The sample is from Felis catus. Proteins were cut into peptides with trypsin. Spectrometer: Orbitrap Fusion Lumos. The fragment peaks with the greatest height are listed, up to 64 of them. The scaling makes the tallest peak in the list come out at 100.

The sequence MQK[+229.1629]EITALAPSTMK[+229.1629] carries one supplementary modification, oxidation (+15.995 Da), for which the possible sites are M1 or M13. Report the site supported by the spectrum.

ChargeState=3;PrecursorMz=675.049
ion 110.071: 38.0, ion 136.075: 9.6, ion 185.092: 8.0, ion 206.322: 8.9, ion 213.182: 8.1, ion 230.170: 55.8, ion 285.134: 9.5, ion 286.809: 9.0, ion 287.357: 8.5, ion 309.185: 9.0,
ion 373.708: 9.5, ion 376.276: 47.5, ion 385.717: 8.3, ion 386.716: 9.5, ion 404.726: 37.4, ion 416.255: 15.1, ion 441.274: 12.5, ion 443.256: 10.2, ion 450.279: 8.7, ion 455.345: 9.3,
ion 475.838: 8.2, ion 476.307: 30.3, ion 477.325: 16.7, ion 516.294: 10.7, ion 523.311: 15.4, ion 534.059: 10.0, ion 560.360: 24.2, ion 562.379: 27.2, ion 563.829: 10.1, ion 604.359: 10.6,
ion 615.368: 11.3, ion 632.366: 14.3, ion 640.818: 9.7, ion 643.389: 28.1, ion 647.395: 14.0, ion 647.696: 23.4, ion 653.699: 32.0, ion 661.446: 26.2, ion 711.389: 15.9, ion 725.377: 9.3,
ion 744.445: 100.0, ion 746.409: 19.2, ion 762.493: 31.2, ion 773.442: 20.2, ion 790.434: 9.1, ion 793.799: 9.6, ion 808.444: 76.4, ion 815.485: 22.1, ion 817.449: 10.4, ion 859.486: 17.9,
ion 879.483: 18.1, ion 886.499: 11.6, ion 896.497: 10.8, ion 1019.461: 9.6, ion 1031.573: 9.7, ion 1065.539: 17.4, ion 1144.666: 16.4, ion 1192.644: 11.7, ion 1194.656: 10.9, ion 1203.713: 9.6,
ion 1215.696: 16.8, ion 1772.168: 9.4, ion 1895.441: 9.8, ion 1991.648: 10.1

The signal assigned to y5++ at 404.726, b4 at 746.409 and y5 at 808.444 is compatible with M13 and not with M1. It sits on M13: MQK[+229.1629]EITALAPSTM[+15.9949]K[+229.1629].

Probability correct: 0.99
Matched peaks: {"whole tag": 230.170, "b3++": 309.185, "b4++": 373.708, "y1": 376.276, "y5++": 404.726, "b7++": 516.294, "y2": 523.311, "y3-CH4SO": 560.360, "b8-H2O++": 563.829, "int. QK[+229.1629]E": 615.368, "y4-CH4SO": 647.395, "y4": 711.389, "y5-CH4SO": 744.445, "b4": 746.409, "y5-H2O": 790.434, "y5": 808.444, "y6-CH4SO": 815.485, "b5": 859.486, "y6": 879.483, "b7": 1031.573, "b8": 1144.666, "b9": 1215.696}